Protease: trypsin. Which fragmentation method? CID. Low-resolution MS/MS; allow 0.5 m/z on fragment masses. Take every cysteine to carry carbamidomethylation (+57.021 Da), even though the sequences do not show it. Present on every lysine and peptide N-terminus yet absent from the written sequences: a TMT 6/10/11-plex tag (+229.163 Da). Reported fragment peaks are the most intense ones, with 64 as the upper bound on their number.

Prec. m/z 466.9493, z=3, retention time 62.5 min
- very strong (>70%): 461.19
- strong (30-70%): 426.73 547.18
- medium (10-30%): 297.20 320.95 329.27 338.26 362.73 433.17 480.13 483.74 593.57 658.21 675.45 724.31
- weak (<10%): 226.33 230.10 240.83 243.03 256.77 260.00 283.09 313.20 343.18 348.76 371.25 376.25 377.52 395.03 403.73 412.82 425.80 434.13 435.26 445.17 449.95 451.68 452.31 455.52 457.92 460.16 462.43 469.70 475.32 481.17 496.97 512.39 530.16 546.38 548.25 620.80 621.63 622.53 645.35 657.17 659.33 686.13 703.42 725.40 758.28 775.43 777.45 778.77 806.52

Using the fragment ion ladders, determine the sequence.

The precursor ion at m/z 466.9493 carries charge 3+, so its neutral mass is 1397.826 Da.

The y ions, taken from the C-terminus, build up from water plus a proton (19.018):
y1 376.25: +357.23 = K(+229.16)
y2 433.17: +56.92 = G
y3 547.18: +114.01 = N
y4 675.45: +128.27 = Q
Whole peptide (MH+) minus the last y ion: 723.38 = perhaps H + K(+229.16), after taking off the terminal +229.16 (order unknown)

b ladder (N-terminus first), start = proton (1.007):
b1 343.18: +342.17 = L/I with the terminal +229.16
b2 480.13: +136.95 = H
b4 724.31: +244.18 = perhaps D + E, or F + P, or L/I + M, or M(+15.99) + P (order unknown)

Sequence with mass gaps: LH[gap 244.18]QNGK. Each L may be isoleucine.

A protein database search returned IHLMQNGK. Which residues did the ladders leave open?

244.18 = LM (calculated 244.125)
Calculated mass 1397.822 Da; observed 1397.826 Da.

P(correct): 0.99
What each peak is:
mz,ion
297.20,b3++
338.26,y4++
343.18,b1
362.73,b4++
376.25,y1
403.73,y5++
426.73,b5++
433.17,y2
434.13,y2 iso1
460.16,y6++
461.19,prec-H2O+++
480.13,b2
481.17,b2 iso1
483.74,b6++
512.39,b7++
547.18,y3
548.25,y3 iso1
658.21,y4-NH3
659.33,y4-NH3 iso1
675.45,y4
724.31,b4
725.40,b4 iso1